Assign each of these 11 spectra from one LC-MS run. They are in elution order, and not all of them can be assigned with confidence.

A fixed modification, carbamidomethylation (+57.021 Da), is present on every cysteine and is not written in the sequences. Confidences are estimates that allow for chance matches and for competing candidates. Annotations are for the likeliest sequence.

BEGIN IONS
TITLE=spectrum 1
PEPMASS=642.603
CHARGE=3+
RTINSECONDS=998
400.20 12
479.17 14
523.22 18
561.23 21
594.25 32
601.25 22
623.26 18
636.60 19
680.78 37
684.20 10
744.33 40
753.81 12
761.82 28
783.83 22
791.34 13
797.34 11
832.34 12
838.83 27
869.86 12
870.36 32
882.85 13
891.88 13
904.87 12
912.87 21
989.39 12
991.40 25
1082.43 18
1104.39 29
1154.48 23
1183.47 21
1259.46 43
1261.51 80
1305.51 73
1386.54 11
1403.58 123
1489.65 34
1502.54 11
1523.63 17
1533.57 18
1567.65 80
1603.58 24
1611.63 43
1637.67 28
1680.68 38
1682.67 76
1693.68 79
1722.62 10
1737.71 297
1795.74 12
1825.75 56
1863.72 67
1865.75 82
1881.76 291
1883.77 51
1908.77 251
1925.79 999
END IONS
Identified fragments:
1104.39 y(9)
1403.58 y(12) +VTV
783.83 y(13)²⁺ +Y
1680.68 y(14) +N
1737.71 y(15) +G
912.87 y(16)²⁺ +S
523.22 b(5)
400.20 y(3)-H2O
1386.54 y(12)-NH3
832.34 y(14)-NH3²⁺
636.60 precursor-H2O³⁺
1925.79 precursor
First choice: TSGNYVTVIGHNPDENR with an iron(III) ion in place of three protons (+52.911 Da) (unlocalised) (prob. 0.40) or something unlisted (prob. 0.60)

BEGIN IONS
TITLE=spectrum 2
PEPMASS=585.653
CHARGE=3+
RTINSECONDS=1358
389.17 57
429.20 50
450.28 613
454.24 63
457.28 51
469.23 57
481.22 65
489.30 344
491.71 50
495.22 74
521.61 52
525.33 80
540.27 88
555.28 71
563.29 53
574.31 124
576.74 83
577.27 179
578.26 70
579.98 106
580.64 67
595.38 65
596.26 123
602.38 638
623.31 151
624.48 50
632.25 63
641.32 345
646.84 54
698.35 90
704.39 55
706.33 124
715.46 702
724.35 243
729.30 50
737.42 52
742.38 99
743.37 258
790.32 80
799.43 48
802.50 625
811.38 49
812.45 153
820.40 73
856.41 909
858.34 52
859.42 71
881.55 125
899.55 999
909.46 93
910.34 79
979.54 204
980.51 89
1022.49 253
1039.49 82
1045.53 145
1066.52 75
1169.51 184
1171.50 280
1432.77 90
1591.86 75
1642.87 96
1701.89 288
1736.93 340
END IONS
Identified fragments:
489.30 y(5)
602.38 y(6) +I
715.46 y(7) +L
802.50 y(8) +S
899.55 y(9) +P
450.28 y(9)²⁺
469.23 b(4)
540.27 b(5) +A
641.32 b(6) +T
742.38 b(7) +T
856.41 b(8) +N
881.55 y(9)-H2O
623.31 b(6)-H2O
724.35 b(7)-H2O
1022.49 b(10)-H2O
1432.77 b(14)-H2O
579.98 precursor-NH3³⁺
595.38 int(PSLILA)
First choice: KPQDATTNPSLILAASK (prob. 0.99)
Molecular formula: C76H131N21O26
Matched intensity: 58%
Termini: one end was not made by the enzyme
Residues whose order the peaks leave open: K1-D4, L13-K17

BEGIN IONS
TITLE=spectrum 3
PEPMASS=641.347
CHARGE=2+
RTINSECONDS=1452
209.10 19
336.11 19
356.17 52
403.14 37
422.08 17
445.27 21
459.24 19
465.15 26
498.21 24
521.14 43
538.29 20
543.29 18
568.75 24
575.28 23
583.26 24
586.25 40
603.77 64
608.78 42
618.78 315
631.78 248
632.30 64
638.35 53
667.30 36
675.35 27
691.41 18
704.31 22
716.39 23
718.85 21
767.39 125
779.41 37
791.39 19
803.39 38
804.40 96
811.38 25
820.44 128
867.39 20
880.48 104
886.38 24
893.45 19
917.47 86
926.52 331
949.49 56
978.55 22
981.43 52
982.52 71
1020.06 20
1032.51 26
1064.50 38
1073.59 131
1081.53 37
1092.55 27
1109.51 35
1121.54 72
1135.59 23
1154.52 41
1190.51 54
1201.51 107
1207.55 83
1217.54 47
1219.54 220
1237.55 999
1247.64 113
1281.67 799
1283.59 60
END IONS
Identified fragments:
716.39 y(6)
926.52 y(8) +PI
1073.59 y(9) +F
209.10 b(2) +AH
356.17 b(3) +F
779.41 b(7)
893.45 b(8) +N
1135.59 b(10) +IE
First choice: AHFPINVNIEK (prob. 0.85) or something unlisted (prob. 0.15)
Molecular formula: C59H92N16O16
Matched intensity: 11%
Termini: one end was not made by the enzyme
Residues whose order the peaks leave open: A1-H2, P4-I5, N6-V7, I9-E10

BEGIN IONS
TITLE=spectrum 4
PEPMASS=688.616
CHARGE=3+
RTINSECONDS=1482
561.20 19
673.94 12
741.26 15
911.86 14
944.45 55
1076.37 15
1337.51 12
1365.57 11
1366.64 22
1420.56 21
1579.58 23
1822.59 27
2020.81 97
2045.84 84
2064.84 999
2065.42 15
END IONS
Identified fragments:
944.45 y(8)
1366.64 y(12)
1579.58 b(13)
First choice: LEELCPSTHNMDVPNVR and an iron(III) ion in place of three protons (+52.911 Da), position not fixed by the fragments (prob. 0.25) or something unlisted (prob. 0.75)

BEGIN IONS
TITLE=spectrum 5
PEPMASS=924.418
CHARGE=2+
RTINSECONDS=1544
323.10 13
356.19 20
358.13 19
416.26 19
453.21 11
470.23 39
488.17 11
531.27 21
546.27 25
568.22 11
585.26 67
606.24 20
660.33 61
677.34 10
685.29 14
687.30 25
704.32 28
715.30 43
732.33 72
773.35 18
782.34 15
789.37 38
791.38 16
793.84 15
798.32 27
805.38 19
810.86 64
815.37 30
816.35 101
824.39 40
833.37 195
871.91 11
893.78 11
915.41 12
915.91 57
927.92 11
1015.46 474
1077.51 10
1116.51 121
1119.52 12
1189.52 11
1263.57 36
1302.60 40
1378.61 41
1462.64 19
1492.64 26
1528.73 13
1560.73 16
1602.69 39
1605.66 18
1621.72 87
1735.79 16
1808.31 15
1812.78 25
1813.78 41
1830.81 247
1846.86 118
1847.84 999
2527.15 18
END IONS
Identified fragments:
416.26 y(3) +QIR
660.33 y(5) +ED
789.37 y(6) +E
1015.46 y(8) +PE
1116.51 y(9) +T
1263.57 y(10) +F
1378.61 y(11) +D
1492.64 y(12) +N
810.86 y(13)²⁺ +Q
356.19 b(3) +NIQ
470.23 b(4) +N
585.26 b(5) +D
732.33 b(6) +F
833.37 b(7) +T
1602.69 y(13)-H2O
453.21 b(4)-NH3
715.30 b(6)-NH3
815.37 b(7)-H2O
816.35 b(7)-NH3
805.38 a(7)
915.41 precursor-H2O²⁺
915.91 precursor-NH3²⁺
358.13 int(QND)
First choice: NIQNDFTPEEEDQIR (prob. 0.99)
Molecular formula: C77H118N22O31
Matched intensity: 44%
Termini: one end was not made by the enzyme
Residues whose order the peaks leave open: N1-I2, P8-E9, E11-D12, Q13-R15

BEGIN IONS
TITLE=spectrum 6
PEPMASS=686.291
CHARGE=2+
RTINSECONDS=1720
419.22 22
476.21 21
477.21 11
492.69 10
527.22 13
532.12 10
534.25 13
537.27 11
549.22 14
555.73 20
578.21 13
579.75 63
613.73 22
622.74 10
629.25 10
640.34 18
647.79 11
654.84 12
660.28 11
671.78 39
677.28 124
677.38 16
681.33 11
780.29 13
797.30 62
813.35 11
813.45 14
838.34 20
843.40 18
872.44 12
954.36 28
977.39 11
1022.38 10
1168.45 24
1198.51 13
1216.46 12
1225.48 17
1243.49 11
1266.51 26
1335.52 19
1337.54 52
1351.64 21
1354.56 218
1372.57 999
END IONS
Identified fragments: no assignments
First choice: not identified

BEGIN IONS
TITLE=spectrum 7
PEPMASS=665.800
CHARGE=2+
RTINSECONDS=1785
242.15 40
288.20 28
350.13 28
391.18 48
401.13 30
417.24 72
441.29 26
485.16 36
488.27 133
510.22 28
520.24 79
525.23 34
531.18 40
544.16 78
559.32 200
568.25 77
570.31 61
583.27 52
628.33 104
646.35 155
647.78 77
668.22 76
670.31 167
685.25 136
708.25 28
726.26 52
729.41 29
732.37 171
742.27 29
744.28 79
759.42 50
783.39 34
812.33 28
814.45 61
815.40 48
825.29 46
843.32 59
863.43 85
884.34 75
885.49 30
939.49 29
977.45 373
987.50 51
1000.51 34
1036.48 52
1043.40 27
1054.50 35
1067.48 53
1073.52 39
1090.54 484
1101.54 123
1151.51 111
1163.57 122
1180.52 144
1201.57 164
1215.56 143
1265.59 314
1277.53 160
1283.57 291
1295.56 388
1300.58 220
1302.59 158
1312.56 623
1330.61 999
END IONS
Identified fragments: no assignments
First choice: unknown

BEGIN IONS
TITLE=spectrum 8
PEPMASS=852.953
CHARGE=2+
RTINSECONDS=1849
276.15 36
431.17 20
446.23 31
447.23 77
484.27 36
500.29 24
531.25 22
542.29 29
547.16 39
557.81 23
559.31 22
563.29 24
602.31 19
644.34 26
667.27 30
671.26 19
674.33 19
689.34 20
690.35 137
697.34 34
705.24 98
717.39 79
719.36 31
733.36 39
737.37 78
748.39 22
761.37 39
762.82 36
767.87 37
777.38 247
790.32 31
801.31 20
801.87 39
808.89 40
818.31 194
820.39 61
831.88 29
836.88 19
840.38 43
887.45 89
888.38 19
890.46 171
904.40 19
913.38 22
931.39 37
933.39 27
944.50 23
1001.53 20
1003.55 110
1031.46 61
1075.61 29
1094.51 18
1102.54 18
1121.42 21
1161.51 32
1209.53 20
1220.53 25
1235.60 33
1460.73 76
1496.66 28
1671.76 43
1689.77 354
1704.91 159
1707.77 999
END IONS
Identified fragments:
446.23 y(4)
559.31 y(5) +L
717.39 y(7) +AS
602.31 b(6)
689.34 b(7) +S
542.29 y(5)-NH3
1460.73 y(15)-NH3
1704.91 precursor
First choice: INVTSSSTVVASLEAAR (prob. 0.65) or something unlisted (prob. 0.35)

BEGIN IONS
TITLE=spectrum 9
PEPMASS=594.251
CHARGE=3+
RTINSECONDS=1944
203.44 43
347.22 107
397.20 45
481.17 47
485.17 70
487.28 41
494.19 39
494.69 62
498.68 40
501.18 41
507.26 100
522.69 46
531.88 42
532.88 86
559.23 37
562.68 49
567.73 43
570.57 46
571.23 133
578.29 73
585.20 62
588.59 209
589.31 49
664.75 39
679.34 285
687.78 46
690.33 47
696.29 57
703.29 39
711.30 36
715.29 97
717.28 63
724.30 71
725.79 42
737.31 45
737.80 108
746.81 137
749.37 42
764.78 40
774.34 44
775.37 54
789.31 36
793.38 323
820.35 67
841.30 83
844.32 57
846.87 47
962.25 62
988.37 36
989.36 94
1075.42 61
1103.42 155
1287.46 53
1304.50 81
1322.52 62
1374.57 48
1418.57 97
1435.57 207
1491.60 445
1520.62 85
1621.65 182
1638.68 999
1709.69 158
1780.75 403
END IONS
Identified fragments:
347.22 y(3) +ISK
507.26 y(4) +C
578.29 y(5) +A
679.34 y(6) +T
793.38 y(7) +N
397.20 y(7)²⁺
1491.60 y(14)
1638.68 y(15) +F
1709.69 y(16) +A
570.57 y(16)³⁺
841.30 b(9)
988.37 b(10) +F
775.37 y(7)-H2O
737.31 y(14)-H2O²⁺
737.80 y(14)-NH3²⁺
1621.65 y(15)-NH3
588.59 precursor-NH3³⁺
1780.75 precursor
First choice: AAFGLAEAGFNTACISK and an iron(III) ion in place of three protons (+52.911 Da), position not fixed by the fragments (prob. 0.90)

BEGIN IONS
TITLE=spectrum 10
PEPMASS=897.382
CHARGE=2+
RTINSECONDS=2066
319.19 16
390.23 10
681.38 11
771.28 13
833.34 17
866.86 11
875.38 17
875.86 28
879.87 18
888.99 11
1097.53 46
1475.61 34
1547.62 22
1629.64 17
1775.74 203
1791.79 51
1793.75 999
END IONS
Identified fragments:
319.19 y(3) +ATK
390.23 y(4) +A
1547.62 y(15)-H2O
1629.64 b(16)-H2O
1793.75 precursor
First choice: EVAAFAQFGSDLDAATK and an iron(III) ion in place of three protons (+52.911 Da), position not fixed by the fragments (prob. 0.40) or something unlisted (prob. 0.60)

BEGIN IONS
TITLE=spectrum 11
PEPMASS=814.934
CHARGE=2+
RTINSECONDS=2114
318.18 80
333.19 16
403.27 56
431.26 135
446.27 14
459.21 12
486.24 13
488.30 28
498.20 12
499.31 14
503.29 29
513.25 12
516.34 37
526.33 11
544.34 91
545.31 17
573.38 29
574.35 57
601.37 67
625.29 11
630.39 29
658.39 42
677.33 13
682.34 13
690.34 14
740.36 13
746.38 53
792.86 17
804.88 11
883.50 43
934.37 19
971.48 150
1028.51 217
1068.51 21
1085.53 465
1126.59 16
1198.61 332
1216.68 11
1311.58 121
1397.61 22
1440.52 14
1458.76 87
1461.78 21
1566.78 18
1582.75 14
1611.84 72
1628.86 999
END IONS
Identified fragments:
333.19 y(3) +TGR
446.27 y(4) +L
503.29 y(5) +G
746.38 y(8) +GDA
971.48 y(10) +PQ
486.24 y(10)²⁺
1028.51 y(11) +G
1085.53 y(12) +G
1198.61 y(13) +I
1458.76 y(15) +FI
318.18 b(3) +GLF
431.26 b(4) +I
544.34 b(5) +I
601.37 b(6) +G
658.39 b(7) +G
883.50 b(9) +PQ
1126.59 b(12) +GDA
1068.51 y(12)-NH3
526.33 b(5)-H2O
403.27 a(4)
573.38 a(6)
630.39 a(7)
1628.86 precursor
First choice: GLFIIGGPQGDAGLTGR (prob. 0.99)
Molecular formula: C72H117N21O22
Matched intensity: 83%
Termini: one end was not made by the enzyme
Residues whose order the peaks leave open: G1-L2, P8-Q9, G10-A12, T15-R17

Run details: Species: Periconia digitata. Experimental condition: strain: Y3 (CNCM I-4278); material: mycelium. Digestion protease: trypsin. The spectra were recorded on timsTOF Pro.